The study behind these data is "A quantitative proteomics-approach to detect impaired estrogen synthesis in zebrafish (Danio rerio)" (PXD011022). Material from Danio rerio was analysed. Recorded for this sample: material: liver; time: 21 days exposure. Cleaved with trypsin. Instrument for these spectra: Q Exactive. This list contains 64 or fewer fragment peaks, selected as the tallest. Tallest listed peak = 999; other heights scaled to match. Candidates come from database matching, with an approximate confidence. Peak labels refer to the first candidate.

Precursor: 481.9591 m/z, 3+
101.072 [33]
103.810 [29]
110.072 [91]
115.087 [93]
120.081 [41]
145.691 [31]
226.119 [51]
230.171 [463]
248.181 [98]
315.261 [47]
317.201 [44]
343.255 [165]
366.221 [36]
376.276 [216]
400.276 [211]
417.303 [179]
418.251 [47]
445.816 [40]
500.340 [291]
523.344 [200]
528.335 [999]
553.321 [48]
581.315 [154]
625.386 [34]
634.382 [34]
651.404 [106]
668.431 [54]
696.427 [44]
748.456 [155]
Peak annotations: 376.276 y1, 523.344 y2, 651.404 y3, 748.456 y4, 343.255 b1, 400.276 b2, 528.335 b3, 625.386 b4, 696.427 b5, 634.382 y3-NH3, 366.221 y4-NH3²⁺, 315.261 a1, 500.340 a3, 668.431 a5, 226.119 QP internal, 101.072 imm Q, 120.081 imm F, 230.171 intact tag
Possible sequences:
1. (+229.16)-IGQPAPQFK(+229.16) 99%
Mods: a TMT 6/10/11-plex tag on the N-terminus and a TMT 6/10/11-plex tag on K9
Formula: C62[13C]8H112N14[15N]2O16
Monoisotopic mass: 1442.8651 Da
Precursor error: -6.7 ppm
From protein: Peroxiredoxin-1 (prdx2, Q6DGJ6)
Residues: 8-16
Species: Danio rerio
Order taken from the database: none